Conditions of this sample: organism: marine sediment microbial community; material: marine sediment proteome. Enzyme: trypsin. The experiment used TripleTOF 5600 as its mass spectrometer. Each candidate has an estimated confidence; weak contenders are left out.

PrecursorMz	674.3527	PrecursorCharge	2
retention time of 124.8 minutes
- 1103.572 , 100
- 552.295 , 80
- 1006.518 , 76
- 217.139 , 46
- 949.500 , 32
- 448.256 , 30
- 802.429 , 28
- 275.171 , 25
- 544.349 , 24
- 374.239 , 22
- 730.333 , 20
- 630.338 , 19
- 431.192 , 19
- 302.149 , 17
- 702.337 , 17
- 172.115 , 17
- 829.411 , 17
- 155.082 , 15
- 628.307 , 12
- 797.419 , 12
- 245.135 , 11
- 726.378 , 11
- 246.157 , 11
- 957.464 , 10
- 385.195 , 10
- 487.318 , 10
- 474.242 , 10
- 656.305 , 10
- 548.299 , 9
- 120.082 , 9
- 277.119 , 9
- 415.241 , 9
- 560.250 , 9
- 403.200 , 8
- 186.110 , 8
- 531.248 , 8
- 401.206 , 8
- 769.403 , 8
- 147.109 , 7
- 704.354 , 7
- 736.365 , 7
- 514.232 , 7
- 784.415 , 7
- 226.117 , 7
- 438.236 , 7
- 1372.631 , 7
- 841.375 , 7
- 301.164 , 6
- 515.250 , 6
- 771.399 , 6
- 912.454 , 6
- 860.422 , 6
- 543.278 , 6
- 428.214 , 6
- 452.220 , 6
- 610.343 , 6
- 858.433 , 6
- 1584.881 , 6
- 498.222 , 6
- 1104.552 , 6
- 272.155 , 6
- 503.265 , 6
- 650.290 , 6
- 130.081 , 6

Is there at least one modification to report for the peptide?
Modifications to report: none.

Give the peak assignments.
275.171 = y3 +GAK, 374.239 = y4 +V, 487.318 = y5 +L, 544.349 = y6 +G, 802.429 = y8 +EE, 949.500 = y9 +F, 1006.518 = y10 +G, 1103.572 = y11 +P, 552.295 = y11++, 245.135 = b2 +MI, 784.415 = y8-H2O, 543.278 = y11-H2O++, 217.139 = a2, 155.082 = internal PG, 277.119 = internal FE, 302.149 = internal PGF, 431.192 = internal PGFE, 120.082 = imm F

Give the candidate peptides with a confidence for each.
* MIPGFEEGLVGAK | 99%